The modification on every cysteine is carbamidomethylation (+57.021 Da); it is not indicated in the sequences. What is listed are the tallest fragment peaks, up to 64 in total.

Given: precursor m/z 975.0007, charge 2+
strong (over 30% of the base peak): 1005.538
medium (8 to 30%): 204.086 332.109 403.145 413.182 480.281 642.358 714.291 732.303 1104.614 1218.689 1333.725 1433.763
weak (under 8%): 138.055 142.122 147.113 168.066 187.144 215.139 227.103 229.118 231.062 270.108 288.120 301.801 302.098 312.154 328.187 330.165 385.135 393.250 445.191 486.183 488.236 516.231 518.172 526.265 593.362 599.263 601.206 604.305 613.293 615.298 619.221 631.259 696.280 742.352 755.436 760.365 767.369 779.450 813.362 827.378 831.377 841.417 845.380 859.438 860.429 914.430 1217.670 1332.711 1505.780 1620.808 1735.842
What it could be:
  ITDDATDLVPEWLSFVK	99%
Mods: none; Molecular formula: C90H137N19O29; Monoisotopic mass: 1947.9830 Da; Bonds covered: 13 of 16; Source protein: Histidine kinase/HSP90-like ATPase domain-containing protein (SMACR_04445, A0A8S8ZWW4); Peptide ends: one end was not made by the enzyme; Residues the ladder does not order: I1-T2, P10-E11, F15-V16
What each peak is:
147.113	y1 +K
393.250	y3 +FV
480.281	y4 +S
593.362	y5 +L
779.450	y6 +W
1005.538	y8 +PE
1104.614	y9 +V
1217.670	y10 +L
1332.711	y11 +D
1433.763	y12 +T
215.139	b2 +IT
330.165	b3 +D
445.191	b4 +D
516.231	b5 +A
732.303	b7 +TD
845.380	b8 +L
312.154	b3-H2O
599.263	b6-H2O
714.291	b7-H2O
827.378	b8-H2O
187.144	a2
488.236	a5
227.103	internal PE
229.118	internal DL
231.062	internal DD
270.108	internal DAT-H2O
288.120	internal DAT
302.098	internal DDA
328.187	internal DLV
332.109	internal TDD
403.145	internal TDDA
413.182	internal PEW
526.265	internal PEWL
613.293	internal PEWLS
760.365	internal PEWLSF

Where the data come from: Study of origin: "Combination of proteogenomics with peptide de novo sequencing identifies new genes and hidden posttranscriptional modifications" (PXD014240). Sample source (organism): Sordaria macrospora. Recorded for this sample: strain: R19027 (wild type); genotype: wild type; genome: PRJNA391581; material: mycelium; time: 7 days; medium: BMM liquid medium; method: trypsin digestion, pH 8. The protease here was trypsin.